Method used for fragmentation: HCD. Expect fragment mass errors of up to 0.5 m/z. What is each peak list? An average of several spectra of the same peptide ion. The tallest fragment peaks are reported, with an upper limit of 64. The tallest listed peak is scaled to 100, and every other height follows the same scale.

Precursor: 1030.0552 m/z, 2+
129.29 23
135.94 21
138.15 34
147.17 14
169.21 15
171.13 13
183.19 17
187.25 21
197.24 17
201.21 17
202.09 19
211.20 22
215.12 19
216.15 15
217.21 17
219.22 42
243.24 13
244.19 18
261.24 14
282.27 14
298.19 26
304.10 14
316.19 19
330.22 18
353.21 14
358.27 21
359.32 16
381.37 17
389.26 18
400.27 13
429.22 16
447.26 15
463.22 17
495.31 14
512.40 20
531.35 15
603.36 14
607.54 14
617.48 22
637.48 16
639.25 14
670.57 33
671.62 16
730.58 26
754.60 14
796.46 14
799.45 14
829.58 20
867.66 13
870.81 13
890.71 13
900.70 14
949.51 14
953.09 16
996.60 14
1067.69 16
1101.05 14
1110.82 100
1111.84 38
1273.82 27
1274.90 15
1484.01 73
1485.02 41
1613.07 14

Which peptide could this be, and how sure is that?
AM(ox)IDEPLYPIAVLIDELK
Chance of being right: 99%

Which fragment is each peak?
- 1110.82: y10
- 1484.01: y13
- 219.22: b2
- 1485.02: y13 isotope
- 1111.84: y10 isotope
- 1273.82: y11
- 730.58: y6
- 129.29: y1-H2O
- 617.48: y5
- 829.58: y7
- 389.26: y3
- 201.21: b2-H2O
- 429.22: b4-H2O
- 637.48: y11^2+
- 1274.90: y11 isotope
- 447.26: b4
- 1613.07: y14
- 949.51: b8
- 900.70: y8
- 147.17: y1
- 243.24: y2-NH3

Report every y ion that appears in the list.
y1, y3, y5, y6, y7, y8, y10, y11, y13 and y14.

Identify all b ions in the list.
b2, b4 and b8.

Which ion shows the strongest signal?
Ion y10 is the peak at m/z 1110.82: the last 10 residues (PIAVLIDELK), charge 1+.